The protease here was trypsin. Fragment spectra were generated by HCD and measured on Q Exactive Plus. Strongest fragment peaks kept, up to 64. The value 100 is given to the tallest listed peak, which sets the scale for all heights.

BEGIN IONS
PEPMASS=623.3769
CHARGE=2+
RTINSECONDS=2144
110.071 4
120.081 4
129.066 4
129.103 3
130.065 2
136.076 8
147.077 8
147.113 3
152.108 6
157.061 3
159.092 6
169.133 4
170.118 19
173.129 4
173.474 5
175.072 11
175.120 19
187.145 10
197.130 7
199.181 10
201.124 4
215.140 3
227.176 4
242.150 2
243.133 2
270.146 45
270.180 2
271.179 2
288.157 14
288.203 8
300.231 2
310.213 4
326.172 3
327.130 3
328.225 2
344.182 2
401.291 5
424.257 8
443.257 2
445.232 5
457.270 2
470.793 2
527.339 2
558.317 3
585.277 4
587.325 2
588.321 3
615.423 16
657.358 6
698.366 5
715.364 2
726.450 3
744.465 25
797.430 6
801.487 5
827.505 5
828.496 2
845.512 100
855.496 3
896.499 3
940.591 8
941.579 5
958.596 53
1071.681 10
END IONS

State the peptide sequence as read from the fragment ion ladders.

Given a precursor m/z of 623.3769 and a charge of 2+, the neutral mass equals 1244.739 Da.

With water plus a proton (19.018) as the starting point, the y ladder from the C-terminus reads:
y1 175.120: +156.102 = R
y2 288.203: +113.083 = L/I
y3 401.291: +113.088 = L/I
y 615.423: +214.132 = a gap, perhaps L/I + T
y 744.465: +129.042 = E
y 845.512: +101.047 = T
y 958.596: +113.084 = L/I
y 1071.681: +113.085 = L/I
Interval from the last y ion to the full peptide (MH+): 174.07 = maybe S + S

b series read N-terminus first; origin at a proton (1.007):
b2 175.072: +174.065 = maybe S + S
b3 288.157: +113.085 = L/I

Together the steps give {174.065}LLTE{214.132}LLR, with each open stretch written as its mass. L is written for L/I.

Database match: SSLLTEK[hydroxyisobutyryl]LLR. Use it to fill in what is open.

174.065: SS, 174.064 by calculation
214.132: K[hydroxyisobutyryl], 214.132 by calculation
Calculated mass 1244.734 Da; observed 1244.739 Da.

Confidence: good
Peak annotations:
147.08: a2+
157.06: b2-H2O+
173.13: internal SL-CO
175.07: b2+
175.12: y1+
187.15: internal LT-CO
197.13: internal LT-H2O
199.18: internal LL-CO
201.12: internal SL
215.14: internal LT
227.18: internal LL
270.15: b3-H2O+
271.18: y2-NH3+
288.16: b3+
288.20: y2+
300.23: internal K[hydroxyisobutyryl]L-CO
326.17: internal EK[hydroxyisobutyryl]-H2O
328.23: internal K[hydroxyisobutyryl]L
344.18: internal EK[hydroxyisobutyryl]
401.29: y3+
445.23: internal TEK[hydroxyisobutyryl]
457.27: internal EK[hydroxyisobutyryl]L
470.79: y7-H2O++
527.34: y8-H2O++
558.32: internal LTEK[hydroxyisobutyryl]
615.42: y4+
726.45: y5-H2O+
744.47: y5+
827.51: y6-H2O+
845.51: y6+
940.59: y7-H2O+
941.58: y7-NH3+
958.60: y7+
1071.68: y8+